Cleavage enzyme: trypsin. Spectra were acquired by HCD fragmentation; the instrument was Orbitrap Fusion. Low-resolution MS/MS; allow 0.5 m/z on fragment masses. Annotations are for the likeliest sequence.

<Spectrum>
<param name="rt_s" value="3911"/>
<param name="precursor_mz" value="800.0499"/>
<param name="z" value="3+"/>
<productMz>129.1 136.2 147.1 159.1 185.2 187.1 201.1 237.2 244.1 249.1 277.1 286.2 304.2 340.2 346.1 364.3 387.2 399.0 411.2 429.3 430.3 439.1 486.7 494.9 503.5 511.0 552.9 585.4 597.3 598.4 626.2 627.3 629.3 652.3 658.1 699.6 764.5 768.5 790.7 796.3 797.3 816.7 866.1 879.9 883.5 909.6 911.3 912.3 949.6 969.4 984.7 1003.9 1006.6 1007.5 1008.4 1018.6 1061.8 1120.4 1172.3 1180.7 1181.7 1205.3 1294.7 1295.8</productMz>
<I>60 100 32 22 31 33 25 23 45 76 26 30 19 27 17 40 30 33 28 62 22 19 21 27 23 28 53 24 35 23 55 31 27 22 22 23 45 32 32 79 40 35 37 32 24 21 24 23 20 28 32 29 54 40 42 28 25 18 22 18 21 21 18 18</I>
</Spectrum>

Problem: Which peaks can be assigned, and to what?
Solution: 147.1 = y1 +K, 429.3 = y4 +PNA, 597.3 = y6 +PA, 764.5 = y7 +S[Phospho], 1007.5 = y10 +SGV, 552.9 = y11^2 +P, 1061.8 = y21^2, 277.1 = b2 +YL, 364.3 = b3 +S, 1181.7 = b11, 1294.7 = b12 +L, 768.5 = b15^2 +PSG, 129.1 = y1-H2O, 201.1 = y2-NH3, 411.2 = y4-H2O, 909.6 = y10-H3PO4, 346.1 = b3-H2O, 249.1 = a2, 816.7 = y16^2 or y17-H3PO4^2, 136.2 = Y immonium, 430.3 = y4+i, 1295.8 = b12+i

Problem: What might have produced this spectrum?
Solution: YLSFSAPDKDGLPSGVS[Phospho]PAPNAK - 98%

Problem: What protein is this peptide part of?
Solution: non-specific serine/threonine protein kinase (pak2.L, A0A1L8GBH3), residues 134 to 156.

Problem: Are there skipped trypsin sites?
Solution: Missed cleavages: 1; C-terminal to K9.

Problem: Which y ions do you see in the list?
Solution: y1, y4, y6, y7, y10, y11 and y21.